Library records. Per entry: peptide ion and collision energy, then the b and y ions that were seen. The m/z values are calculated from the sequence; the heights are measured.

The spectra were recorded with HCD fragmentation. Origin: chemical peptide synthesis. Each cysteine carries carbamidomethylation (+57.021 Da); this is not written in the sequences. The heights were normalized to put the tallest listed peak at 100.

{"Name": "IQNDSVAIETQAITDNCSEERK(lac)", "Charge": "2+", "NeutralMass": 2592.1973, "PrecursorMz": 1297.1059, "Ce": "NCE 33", "ions": {"242.150": [77, "b2"],"356.193": [98, "b3"],"471.220": [56, "b4"],"558.252": [100, "b5"],"728.357": [35, "b7"],"841.441": [68, "b8"],"1484.759": [34, "b14"]}}

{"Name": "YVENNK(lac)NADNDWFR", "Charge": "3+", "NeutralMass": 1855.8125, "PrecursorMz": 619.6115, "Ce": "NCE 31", "ions": {"175.119": [100, "y1"],"263.139": [15, "b2"],"312.150": [4, "y4 2+"],"322.187": [14, "y2"],"462.204": [8, "y7 2+"],"506.225": [2, "b4"],"508.267": [6, "y3"],"519.225": [1, "y8 2+"],"623.294": [9, "y4"],"675.284": [1, "b11 2+"],"676.305": [1, "y10 2+"],"733.326": [1, "y11 2+"],"737.337": [11, "y5"],"768.323": [5, "b12 2+"],"852.363": [14, "y6"],"923.401": [8, "y7"],"934.427": [6, "b7"],"1037.443": [12, "y8"]}}

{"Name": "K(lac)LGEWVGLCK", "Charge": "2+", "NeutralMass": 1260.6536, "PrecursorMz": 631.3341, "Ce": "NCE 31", "ions": {"147.113": [100, "y1"],"314.207": [23, "b2"],"371.229": [22, "b3"],"477.249": [9, "y4"],"500.271": [36, "b4"],"686.351": [7, "b5"],"785.419": [12, "b6"],"842.441": [2, "b7"],"948.461": [8, "y8"],"955.525": [7, "b8"]}}

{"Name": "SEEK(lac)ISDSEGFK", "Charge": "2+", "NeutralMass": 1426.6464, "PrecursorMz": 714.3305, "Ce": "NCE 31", "ions": {"147.113": [13, "y1"],"217.082": [52, "b2"],"294.181": [8, "y2"],"346.124": [14, "b3"],"351.203": [19, "y3"],"385.172": [1, "y7 2+"],"441.714": [1, "y8 2+"],"480.245": [5, "y4"],"539.233": [1, "b9 2+"],"541.772": [4, "y9 2+"],"546.241": [32, "b4"],"567.277": [23, "y5"],"659.325": [5, "b5"],"682.304": [15, "y6"],"746.357": [1, "b6"],"769.336": [100, "y7"],"861.384": [1, "b7"],"882.420": [76, "y8"],"1077.458": [1, "b9"],"1082.536": [19, "y9"],"1134.480": [1, "b10"],"1211.579": [13, "y10"]}}

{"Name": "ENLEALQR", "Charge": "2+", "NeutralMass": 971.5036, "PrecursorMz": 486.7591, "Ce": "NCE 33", "ions": {"175.119": [74, "y1"],"244.093": [79, "b2"],"303.178": [17, "y2"],"357.177": [100, "b3"],"416.262": [64, "y3"],"487.299": [35, "y4"],"616.341": [31, "y5"]}}

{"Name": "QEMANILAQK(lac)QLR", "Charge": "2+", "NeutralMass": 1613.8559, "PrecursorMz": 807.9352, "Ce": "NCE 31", "ions": {"175.119": [41, "y1"],"258.108": [36, "b2"],"288.203": [7, "y2"],"389.149": [17, "b3"],"408.240": [1, "y6 2+"],"416.262": [17, "y3"],"460.186": [8, "b4"],"521.324": [2, "y8 2+"],"574.229": [10, "b5"],"600.308": [1, "b10 2+"],"616.378": [25, "y4"],"679.385": [3, "y11 2+"],"687.313": [11, "b6"],"744.436": [33, "y5"],"815.473": [84, "y6"],"928.557": [100, "y7"],"999.493": [2, "b9"],"1041.641": [27, "y8"],"1155.684": [33, "y9"],"1226.722": [26, "y10"],"1357.762": [28, "y11"],"1486.805": [2, "y12"]}}

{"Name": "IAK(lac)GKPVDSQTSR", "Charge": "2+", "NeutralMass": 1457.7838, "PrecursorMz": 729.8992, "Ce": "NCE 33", "ions": {"175.119": [2, "y1"],"185.128": [4, "b2"],"262.151": [2, "y2"],"385.245": [21, "b3"],"442.266": [4, "b4"],"509.270": [3, "y9 2+"],"537.781": [4, "y10 2+"],"570.361": [2, "b5"],"578.289": [16, "y5"],"637.839": [26, "y11 2+"],"673.357": [20, "y12 2+"],"693.316": [6, "y6"],"792.385": [3, "y7"],"881.509": [3, "b8"],"889.437": [100, "y8"],"1017.532": [6, "y9"],"1074.554": [29, "y10"],"1274.670": [4, "y11"]}}